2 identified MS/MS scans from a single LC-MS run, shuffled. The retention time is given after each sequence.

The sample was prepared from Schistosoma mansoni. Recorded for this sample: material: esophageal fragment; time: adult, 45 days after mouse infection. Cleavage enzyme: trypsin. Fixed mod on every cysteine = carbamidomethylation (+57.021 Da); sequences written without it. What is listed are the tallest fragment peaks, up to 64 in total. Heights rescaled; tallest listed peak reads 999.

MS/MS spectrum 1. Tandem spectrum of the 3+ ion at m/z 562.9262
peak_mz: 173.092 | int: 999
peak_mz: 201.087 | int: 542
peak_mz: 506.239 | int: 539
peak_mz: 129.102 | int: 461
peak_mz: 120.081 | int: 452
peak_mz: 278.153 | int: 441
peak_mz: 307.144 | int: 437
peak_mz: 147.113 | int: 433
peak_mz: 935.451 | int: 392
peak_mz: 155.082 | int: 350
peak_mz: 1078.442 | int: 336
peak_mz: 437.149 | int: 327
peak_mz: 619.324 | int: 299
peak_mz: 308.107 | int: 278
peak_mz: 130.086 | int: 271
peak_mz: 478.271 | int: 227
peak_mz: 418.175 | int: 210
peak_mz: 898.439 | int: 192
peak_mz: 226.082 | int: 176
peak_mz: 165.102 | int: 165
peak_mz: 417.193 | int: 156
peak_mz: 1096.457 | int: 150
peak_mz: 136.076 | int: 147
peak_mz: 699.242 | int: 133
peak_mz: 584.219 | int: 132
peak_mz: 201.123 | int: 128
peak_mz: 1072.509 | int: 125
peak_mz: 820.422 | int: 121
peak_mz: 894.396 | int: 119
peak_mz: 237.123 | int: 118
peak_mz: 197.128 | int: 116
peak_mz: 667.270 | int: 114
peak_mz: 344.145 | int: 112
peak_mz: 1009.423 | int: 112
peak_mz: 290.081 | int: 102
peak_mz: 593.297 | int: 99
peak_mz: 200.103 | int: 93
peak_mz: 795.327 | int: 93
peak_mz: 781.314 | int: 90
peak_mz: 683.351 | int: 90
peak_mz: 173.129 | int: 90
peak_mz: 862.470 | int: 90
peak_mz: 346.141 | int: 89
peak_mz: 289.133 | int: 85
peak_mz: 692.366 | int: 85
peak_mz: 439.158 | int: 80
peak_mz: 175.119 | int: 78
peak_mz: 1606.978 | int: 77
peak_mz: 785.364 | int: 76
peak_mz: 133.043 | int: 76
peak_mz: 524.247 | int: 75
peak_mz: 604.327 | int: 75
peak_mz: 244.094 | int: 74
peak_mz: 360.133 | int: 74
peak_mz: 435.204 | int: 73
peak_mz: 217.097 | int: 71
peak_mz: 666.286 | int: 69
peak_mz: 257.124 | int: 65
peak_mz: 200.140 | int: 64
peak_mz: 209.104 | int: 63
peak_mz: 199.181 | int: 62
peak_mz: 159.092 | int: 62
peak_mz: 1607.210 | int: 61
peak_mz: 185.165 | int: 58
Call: AELDDAHN(deam)QVDSIMK
Match probability: 0.98
What each peak is: y1 at 147.113, y2 at 278.153, y4 at 478.271, y5 at 593.297, y6 at 692.366, y7 at 820.422, y8 at 935.451, y9 at 1072.509, b2 at 201.087, y1-H2O at 129.102, y1-NH3 at 130.086, a2 at 173.092, LDD internal at 344.145, DDAH internal at 439.158
RT: 42.4 min

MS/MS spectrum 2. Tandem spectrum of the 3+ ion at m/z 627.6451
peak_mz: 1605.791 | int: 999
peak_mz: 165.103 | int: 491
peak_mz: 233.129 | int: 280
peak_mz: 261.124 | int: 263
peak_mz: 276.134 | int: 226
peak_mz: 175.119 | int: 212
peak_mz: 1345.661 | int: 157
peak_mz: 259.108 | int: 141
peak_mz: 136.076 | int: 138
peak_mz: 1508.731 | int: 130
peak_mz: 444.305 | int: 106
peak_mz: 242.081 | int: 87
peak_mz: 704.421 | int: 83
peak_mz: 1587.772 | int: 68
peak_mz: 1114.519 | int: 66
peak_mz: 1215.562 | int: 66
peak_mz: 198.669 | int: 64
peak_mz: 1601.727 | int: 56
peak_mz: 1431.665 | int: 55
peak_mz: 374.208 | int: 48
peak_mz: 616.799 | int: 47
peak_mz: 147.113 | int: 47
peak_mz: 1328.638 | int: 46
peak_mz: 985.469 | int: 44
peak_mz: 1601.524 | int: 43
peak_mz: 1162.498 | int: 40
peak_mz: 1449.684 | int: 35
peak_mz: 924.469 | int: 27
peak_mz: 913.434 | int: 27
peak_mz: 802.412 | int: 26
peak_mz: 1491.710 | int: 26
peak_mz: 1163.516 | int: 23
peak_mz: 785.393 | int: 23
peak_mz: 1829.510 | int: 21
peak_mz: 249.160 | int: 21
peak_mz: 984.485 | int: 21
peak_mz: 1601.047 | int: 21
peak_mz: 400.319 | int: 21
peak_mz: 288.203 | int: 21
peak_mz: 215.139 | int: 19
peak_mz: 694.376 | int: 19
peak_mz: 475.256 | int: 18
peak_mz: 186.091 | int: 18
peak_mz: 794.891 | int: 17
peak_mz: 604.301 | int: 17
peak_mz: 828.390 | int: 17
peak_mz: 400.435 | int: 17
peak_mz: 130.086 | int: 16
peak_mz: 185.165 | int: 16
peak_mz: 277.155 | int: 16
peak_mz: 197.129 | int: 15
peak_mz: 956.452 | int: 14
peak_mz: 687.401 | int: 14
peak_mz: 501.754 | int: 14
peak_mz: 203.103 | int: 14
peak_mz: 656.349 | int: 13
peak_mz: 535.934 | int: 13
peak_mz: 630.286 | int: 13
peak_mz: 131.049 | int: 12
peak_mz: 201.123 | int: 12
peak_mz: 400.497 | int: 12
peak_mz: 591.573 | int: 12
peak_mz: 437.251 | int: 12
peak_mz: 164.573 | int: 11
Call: FQPYLTEAQ(deam)ENDLRR
Match probability: 0.90
What each peak is: y1 at 175.119, y3 at 444.305, y6 at 802.412, y8^2 at 501.754, y10^2 at 616.799, y11 at 1345.661, y12 at 1508.731, y13 at 1605.791, y13^3 at 535.934, b2 at 276.134, y5-NH3 at 656.349, y6-NH3 at 785.393, y8-H2O at 984.485, y8-NH3 at 985.469, y9-NH3 at 1114.519, y10-NH3 at 1215.562, y11-NH3 at 1328.638, y12-NH3 at 1491.710, y13-H2O at 1587.772, y13-NH3^2 at 794.891, b2-NH3 at 259.108, LT-H2O internal at 197.129, LT internal at 215.139, PY-CO internal at 233.129, YL-CO internal at 249.160, PY internal at 261.124, YL internal at 277.155, PYL internal at 374.208, PYLT internal at 475.256, PYLTE internal at 604.301, Y immonium at 136.076
RT: 45.3 min